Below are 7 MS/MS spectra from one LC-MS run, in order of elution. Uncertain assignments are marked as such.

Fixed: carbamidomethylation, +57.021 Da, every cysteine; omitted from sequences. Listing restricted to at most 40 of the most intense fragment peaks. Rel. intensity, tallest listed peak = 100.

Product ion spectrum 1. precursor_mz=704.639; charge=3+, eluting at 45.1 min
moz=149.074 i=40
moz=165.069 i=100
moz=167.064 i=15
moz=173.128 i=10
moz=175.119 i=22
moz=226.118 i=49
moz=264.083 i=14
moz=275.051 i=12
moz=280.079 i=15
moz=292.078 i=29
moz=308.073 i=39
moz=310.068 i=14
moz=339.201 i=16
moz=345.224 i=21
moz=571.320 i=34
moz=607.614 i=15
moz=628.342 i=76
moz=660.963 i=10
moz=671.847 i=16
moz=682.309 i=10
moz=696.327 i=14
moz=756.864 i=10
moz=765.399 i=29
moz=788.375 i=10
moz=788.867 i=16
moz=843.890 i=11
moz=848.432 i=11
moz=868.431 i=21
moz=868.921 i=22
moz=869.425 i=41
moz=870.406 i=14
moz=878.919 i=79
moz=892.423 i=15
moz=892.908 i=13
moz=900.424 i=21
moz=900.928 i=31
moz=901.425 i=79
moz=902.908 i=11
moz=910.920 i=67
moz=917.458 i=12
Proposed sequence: MCPQLQQYEM[+15.9949]HGPEGLR plus a sodium ion in place of a proton (+21.982 Da), site not determined
ID confidence: 40%
Other candidates: n/a
Observed mass: 2110.895 Da
Peak labels: y1 175.119 | a2 264.083 | b2 292.078 | internal PQL 339.201 | y3 345.224 | y5 571.320 | y15(3+) 607.614 | y6 628.342 | y16(3+) 660.963 | y7 765.399 | y8-64 848.432 | y15-64(2+) 878.919 | y15(2+) 910.920

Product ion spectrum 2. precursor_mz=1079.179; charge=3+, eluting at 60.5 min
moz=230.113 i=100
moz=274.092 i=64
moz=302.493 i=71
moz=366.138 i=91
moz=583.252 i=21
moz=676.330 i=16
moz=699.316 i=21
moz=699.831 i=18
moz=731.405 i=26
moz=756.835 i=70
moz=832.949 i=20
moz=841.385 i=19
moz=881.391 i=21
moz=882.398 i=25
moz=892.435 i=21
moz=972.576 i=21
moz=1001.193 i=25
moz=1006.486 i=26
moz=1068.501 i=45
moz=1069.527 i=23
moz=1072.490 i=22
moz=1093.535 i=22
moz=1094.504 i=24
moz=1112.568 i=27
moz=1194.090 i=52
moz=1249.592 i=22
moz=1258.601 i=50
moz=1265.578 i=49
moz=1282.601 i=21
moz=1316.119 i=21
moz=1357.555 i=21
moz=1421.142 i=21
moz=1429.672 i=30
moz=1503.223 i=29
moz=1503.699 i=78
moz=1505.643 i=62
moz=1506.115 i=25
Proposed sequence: TQFNNNEYSQ[+0.9840]DLDAYNTKDKIGVELTGR via the M+1 peak
ID confidence: 50%
Other candidates: TQFNNN[+0.9840]EYSQ[+0.9840]DLDAYNTKDKIGVELTGR 30%
Either deamidation, or the instrument picked a heavier isotope.
Observed mass: 3234.515 Da (M+1 peak)
Peak labels for the first candidate: b2 230.113 | y7 731.405 | y15(2+) 832.949 | y9 972.576 | y20(2+) 1112.568 | y21(2+) 1194.090 | y22-18(2+) 1249.592 | y22(2+) 1258.601 | y25-17(2+) 1421.142 | y25(2+) 1429.672 | y26(2+) 1503.223

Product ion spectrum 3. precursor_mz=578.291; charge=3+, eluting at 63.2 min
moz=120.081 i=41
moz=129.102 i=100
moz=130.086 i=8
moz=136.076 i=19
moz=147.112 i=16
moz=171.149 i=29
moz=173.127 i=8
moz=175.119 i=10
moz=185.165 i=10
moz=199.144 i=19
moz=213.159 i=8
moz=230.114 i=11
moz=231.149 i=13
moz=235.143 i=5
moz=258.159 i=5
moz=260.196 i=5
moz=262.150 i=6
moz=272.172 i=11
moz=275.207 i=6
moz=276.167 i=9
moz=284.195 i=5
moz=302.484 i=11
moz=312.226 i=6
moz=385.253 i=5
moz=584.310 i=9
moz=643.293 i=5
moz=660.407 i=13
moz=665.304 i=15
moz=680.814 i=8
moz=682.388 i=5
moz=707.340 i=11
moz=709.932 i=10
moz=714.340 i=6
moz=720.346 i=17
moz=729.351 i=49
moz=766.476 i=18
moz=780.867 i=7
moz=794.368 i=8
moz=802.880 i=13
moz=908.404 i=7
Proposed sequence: KFPSGTFEQVSQLVK with a calcium ion in place of two protons (+37.947 Da); the site is not settled
ID confidence: 40%
Other candidates: n/a
Observed mass: 1731.851 Da
Peak labels: immonium F 120.081 | y1-18 129.102 | y1-17 130.086 | y1 147.112 | b2-18 258.159 | b2 276.167 | y12(2+) 680.814 | y13-18(2+) 720.346 | y13(2+) 729.351 | y14-17(2+) 794.368 | y14(2+) 802.880

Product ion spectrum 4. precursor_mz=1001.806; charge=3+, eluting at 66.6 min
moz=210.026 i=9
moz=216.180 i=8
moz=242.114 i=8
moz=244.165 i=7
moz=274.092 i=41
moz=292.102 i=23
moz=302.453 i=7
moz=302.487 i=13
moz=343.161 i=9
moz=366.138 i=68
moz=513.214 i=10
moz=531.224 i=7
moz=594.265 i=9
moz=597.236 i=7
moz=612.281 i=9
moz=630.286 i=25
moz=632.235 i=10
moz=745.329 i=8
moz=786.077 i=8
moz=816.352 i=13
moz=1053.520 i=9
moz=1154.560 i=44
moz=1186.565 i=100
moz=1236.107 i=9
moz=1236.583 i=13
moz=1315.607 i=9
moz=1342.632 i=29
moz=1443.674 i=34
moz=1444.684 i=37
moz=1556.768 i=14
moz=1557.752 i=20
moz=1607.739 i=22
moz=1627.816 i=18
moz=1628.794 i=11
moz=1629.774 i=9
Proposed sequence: MGPSSAVPGDSM[+15.9949]QLAITGGNEEGFFTTRK via the M+2 peak
ID confidence: 35%
Other candidates: MGPSSAVP[+15.9949]GDSMQLAITGGNEEGFFTTRK via the M+2 peak 20%
The doubt is over which residue is modified.
Observed mass: 3002.396 Da (M+2 peak)
Peak labels for the first candidate: internal GPS 242.114 | internal PSSA 343.161 | b6-18 513.214 | b6 531.224 | b7-18 612.281 | b7 630.286 | internal PGDSM[+15.9949]Q 632.235 | y22-64(2+) 1154.560 | y22(2+) 1186.565 | y23(2+) 1236.107 | y12 1342.632 | y13 1443.674 | y13 isotope 1444.684 | y14 1556.768 | y15 1627.816

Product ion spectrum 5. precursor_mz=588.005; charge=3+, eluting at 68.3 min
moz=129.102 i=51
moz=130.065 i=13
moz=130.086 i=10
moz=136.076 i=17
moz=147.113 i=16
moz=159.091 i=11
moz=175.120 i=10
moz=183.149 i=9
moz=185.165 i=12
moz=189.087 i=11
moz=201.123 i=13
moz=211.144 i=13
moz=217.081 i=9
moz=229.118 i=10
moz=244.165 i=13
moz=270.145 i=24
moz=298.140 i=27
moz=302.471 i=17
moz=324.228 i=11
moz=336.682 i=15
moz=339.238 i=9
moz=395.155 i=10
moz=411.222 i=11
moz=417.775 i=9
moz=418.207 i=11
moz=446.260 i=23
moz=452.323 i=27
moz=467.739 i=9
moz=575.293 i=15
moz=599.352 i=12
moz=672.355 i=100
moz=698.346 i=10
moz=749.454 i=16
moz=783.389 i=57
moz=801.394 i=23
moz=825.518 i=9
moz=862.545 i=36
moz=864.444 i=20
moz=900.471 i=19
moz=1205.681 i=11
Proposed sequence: no reliable match
Observed mass: 1760.993 Da

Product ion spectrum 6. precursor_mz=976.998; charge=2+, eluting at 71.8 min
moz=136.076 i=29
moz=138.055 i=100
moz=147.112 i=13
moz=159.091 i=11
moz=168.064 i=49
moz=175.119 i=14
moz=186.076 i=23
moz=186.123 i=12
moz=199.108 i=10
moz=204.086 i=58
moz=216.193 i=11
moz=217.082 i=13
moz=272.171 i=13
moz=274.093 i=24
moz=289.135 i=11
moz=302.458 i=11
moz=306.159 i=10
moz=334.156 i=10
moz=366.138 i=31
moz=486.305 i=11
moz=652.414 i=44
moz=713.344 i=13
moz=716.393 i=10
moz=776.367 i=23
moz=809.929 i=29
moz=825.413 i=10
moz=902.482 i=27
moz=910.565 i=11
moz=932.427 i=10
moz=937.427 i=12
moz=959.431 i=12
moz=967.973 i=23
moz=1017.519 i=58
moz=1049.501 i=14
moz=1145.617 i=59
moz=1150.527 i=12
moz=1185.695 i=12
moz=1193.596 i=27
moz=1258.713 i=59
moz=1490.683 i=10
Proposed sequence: WFTCVLKDSVTETLPR via the M+1 peak
ID confidence: 99%
Other candidates: n/a
Intensity explained: 36% | Species: Homo sapiens | Observed mass: 1951.981 Da (M+1 peak)
Peak labels: immonium W 159.091 | y1 175.119 | y2 272.171 | a2 306.159 | b2 334.156 | y4 486.305 | y6 716.393 | y14(2+) 809.929 | y8 902.482 | p-17(2+) 967.973 | y9 1017.519 | y10 1145.617 | y11 1258.713

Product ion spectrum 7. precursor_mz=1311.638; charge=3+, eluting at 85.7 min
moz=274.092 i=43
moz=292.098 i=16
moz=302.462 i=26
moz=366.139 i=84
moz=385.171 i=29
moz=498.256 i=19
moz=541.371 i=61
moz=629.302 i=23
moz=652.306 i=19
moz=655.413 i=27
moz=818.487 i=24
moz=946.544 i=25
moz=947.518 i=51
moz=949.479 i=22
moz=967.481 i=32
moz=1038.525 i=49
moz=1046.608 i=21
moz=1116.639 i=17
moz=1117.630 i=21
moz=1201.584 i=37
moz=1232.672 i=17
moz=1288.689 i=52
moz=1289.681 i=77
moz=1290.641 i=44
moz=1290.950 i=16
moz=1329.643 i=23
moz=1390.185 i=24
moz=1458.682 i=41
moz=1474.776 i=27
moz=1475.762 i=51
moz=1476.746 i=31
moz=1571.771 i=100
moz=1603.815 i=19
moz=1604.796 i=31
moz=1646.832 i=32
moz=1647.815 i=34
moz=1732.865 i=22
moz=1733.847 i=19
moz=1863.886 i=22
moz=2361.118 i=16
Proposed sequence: GGASEHITTLAYQELPTADLMQEWGDAVQ[+0.9840]YNPAIIK via the M+1 peak
ID confidence: 90%
Other candidates: n/a
Intensity explained: 60% | Species: Homo sapiens | Observed mass: 3931.892 Da (M+1 peak)
Peak labels: internal PTAD 385.171 | internal PTADL 498.256 | y5 541.371 | b7 652.306 | y6 655.413 | y7 818.487 | y8 947.518 | b10-18 949.479 | b10 967.481 | b11 1038.525 | y9 1046.608 | y10 1117.630 | b12 1201.584 | y11 1232.672 | y12 1289.681 | b13 1329.643 | b14 1458.682 | y13 1475.762 | b15 1571.771 | y14 1604.796 | y15 1732.865 | y16 1863.886 | y21 2361.118

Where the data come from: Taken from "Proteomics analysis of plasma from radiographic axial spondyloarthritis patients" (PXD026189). Material from Homo sapiens was analysed. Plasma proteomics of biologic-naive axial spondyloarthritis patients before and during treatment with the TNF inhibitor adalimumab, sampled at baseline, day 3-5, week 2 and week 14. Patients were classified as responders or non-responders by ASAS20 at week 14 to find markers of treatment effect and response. The proteins were cleaved with trypsin. Data acquired on Q Exactive HF.